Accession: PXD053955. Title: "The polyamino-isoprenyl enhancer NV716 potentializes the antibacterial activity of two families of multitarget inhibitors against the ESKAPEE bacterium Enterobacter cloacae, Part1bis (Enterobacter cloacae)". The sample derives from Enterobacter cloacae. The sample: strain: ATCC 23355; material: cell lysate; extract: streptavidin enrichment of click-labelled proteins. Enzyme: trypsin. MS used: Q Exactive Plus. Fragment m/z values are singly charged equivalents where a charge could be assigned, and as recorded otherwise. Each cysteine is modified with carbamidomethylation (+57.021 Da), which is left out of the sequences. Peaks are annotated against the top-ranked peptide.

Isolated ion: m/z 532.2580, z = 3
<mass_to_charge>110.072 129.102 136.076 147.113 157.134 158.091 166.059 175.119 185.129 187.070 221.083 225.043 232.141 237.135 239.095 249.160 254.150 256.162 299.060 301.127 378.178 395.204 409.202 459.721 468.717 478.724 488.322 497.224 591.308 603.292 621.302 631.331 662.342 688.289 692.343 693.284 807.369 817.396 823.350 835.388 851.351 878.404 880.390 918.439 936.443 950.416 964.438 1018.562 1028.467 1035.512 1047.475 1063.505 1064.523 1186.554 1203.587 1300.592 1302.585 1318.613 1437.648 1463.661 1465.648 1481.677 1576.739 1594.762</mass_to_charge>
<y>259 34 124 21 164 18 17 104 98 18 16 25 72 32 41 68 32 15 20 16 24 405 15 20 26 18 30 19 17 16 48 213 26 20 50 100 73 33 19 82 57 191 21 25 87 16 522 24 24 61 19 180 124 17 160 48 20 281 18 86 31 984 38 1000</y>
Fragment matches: 175.119 -> y1, 232.141 -> y2, 395.204 -> y3, 631.331 -> y5, 817.396 -> y7, 409.202 -> y7 2+, 918.439 -> y8, 459.721 -> y8 2+, 1203.587 -> y10, 1318.613 -> y11, 1481.677 -> y12, 835.388 -> b7, 964.438 -> b8, 1063.505 -> b9, 158.091 -> y1-NH3, 378.178 -> y3-NH3, 1186.554 -> y10-NH3, 1300.592 -> y11-H2O, 1463.661 -> y12-H2O, 249.160 -> a2, 936.443 -> a8, 1035.512 -> a9, 1594.762 -> parent, 187.070 -> GE internal, 237.135 -> VH internal, 301.127 -> HY internal, 110.072 -> imm. H, 136.076 -> imm. Y
Leading candidate: IYDRETGEVHYGR (almost certain, 99%)
Monoisotopic mass: 1593.7536 Da | Precursor mass error: -0.9 ppm | Share of listed intensity explained: 76% | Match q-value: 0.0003 | Protein: 2,3,4,5-tetrahydropyridine-2,6-dicarboxylate N-succinyltransferase (dapD, A0A330G958) | Position in protein: 214-226 | Protein's organism: Enterobacter cloacae | Stretches of unproven order: R4-E5